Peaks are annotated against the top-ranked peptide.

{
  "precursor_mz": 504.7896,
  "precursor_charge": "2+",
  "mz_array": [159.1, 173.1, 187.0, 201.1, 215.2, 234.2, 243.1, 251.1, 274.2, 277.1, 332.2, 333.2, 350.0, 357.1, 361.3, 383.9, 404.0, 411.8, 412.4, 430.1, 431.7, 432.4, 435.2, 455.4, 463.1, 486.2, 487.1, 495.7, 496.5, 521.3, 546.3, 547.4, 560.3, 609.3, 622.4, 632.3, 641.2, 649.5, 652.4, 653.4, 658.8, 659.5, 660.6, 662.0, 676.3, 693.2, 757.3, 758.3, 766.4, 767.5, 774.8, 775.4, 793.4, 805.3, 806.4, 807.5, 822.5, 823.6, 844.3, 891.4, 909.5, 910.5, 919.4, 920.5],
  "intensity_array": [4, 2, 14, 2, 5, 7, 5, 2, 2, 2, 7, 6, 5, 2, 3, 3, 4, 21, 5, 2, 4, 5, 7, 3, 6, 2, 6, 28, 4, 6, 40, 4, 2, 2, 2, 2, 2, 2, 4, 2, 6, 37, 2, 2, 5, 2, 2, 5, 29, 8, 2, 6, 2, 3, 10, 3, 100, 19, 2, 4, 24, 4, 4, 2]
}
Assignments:
y_2	234.2
y_4	432.4
y_5	546.3
y_6	659.5
y_7	822.5
y_7++	411.8
y_8	909.5
y_8++	455.4
b_2	187.0
b_7	775.4
b_3-H2O	332.2
b_7-H2O	757.3
a_2	159.1
prec-H2O++	495.7
y_5 13C	547.4
y_6 13C	660.6
y_7 13C	823.6
y_8 13C	910.5
Peptide call: VSYINVVSK [99%]
Modifications: none
Chemical formula: C46H77N11O14

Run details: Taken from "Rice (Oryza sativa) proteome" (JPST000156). The sample derives from Oryza sativa. Sample details: material: undifferentiated cultured cells; extract: tryptic digest. Peptides were generated by digestion with trypsin. Which instrument? LTQ Orbitrap. Fragment masses are of low resolution, good to about 0.5 m/z.